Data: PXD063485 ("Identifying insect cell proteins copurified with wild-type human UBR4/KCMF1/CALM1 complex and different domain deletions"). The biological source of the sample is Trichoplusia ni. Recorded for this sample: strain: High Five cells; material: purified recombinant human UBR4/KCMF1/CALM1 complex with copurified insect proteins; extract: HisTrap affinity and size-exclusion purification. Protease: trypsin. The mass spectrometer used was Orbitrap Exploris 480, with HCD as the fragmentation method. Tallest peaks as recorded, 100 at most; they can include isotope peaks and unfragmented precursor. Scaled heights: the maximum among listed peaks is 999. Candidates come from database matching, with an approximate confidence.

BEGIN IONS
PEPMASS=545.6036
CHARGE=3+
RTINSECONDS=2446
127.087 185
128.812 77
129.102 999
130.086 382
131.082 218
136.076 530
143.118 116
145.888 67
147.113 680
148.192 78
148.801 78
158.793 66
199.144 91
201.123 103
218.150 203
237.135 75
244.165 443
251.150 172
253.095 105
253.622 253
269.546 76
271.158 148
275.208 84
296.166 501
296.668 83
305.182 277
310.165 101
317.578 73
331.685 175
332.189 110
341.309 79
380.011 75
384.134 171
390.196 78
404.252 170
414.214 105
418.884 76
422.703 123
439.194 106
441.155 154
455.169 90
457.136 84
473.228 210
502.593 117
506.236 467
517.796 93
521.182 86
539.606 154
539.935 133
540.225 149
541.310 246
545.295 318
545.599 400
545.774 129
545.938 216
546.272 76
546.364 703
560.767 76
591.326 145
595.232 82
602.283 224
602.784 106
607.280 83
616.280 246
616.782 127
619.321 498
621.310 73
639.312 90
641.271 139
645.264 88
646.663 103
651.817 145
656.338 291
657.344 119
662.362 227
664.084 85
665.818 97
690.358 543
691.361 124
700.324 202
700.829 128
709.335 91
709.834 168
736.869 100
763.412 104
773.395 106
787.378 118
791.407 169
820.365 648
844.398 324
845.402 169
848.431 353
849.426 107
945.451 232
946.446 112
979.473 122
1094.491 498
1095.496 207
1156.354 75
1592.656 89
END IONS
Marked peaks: 147.113 y1 +K, 218.150 y2 +A, 305.182 y3 +S, 404.252 y4 +V, 541.310 y5 +H, 271.158 y5 2+, 656.338 y6 +D, 787.378 y7 +M, 844.398 y8 +G, 422.703 y8 2+, 945.451 y9 +T, 473.228 y9 2+, 506.236 b4, 253.622 b4 2+, 619.321 b5 +I, 310.165 b5 2+, 690.358 b6 +A, 791.407 b7 +T, 848.431 b8 +G, 979.473 b9 +M, 1094.491 b10 +D, 616.280 b11 2+ +H, 665.818 b12 2+ +V, 709.335 b13 2+ +S, 129.102 y1-H2O, 130.086 y1-NH3, 201.123 y2-NH3, 639.312 y6-NH3, 773.395 b7-H2O, 607.280 b11-H2O 2+, 700.324 b13-H2O 2+, 591.326 a5, 662.362 a6, 763.412 a7, 539.606 precursor-H2O 3+, 237.135 int(HV), 253.095 int(DH), 384.134 int(MDH), 439.194 int(DHVS), 441.155 int(GMDH), 136.076 Imm-Y, 539.935 precursor-H2O 3+ M+1, 616.782 b11 2+ M+1, 657.344 y6 M+1, 691.361 b6 M+1, 700.829 b13-H2O 2+ M+1, 845.402 y8 M+1, 946.446 y9 M+1, 1095.496 b10 M+1
Peptide: YARDIATGMDHVSAK (99%)
Error: +0.4 ppm
Share of listed intensity explained: 59%
Protein: non-specific protein-tyrosine kinase (LOC113495033, A0A7E5VM51)
Species: Trichoplusia ni
Residues the ladder does not order: Y1-D4